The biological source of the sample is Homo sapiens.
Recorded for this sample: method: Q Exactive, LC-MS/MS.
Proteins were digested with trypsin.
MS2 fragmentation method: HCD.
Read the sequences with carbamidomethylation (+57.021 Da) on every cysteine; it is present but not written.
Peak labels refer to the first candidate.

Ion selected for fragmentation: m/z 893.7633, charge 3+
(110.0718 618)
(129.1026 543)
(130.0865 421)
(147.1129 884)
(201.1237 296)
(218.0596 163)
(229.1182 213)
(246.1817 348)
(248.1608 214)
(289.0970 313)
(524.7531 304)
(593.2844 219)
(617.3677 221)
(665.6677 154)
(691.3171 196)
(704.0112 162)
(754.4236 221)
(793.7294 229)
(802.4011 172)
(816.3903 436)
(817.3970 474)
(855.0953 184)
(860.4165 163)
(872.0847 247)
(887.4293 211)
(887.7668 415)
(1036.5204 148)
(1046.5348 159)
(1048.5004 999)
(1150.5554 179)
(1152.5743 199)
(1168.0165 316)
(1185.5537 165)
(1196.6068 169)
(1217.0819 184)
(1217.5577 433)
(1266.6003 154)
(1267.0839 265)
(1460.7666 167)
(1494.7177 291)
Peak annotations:
147.1129,y1 +K
246.1817,y2 +V
1048.5004,y9
524.7531,y9++
1185.5537,y10 +H
593.2844,y10++
1152.5743,y20++
218.0596,b2 +CG
289.0970,b3 +A
691.3171,b13++
1494.7177,b14 +I
816.3903,b15++ +H
1168.0165,b21++
1217.5577,b22++ +V
1267.0839,b23++ +V
129.1026,y1-H2O
130.0865,y1-NH3
887.7668,parent-H2O+++
201.1237,internal-TV
229.1182,internal-EV
110.0718,imm H
Candidate peptides:
#1 CGASYAQVMRTVGIHPTCSEEVVK, probability 90%
Mods: only the fixed ones | Elemental formula: C112H183N33O37S3 | Monoisotopic mass: 2678.2615 Da | Precursor error: +2.5 ppm | Bond coverage: 9 of 23 | From protein: Thioredoxin reductase 2, mitochondrial (TXNRD2, Q9NNW7) | Location: 483-506 | Organism: Homo sapiens | Stretches of unproven order: C1-G2, Y5-G13, P16-E21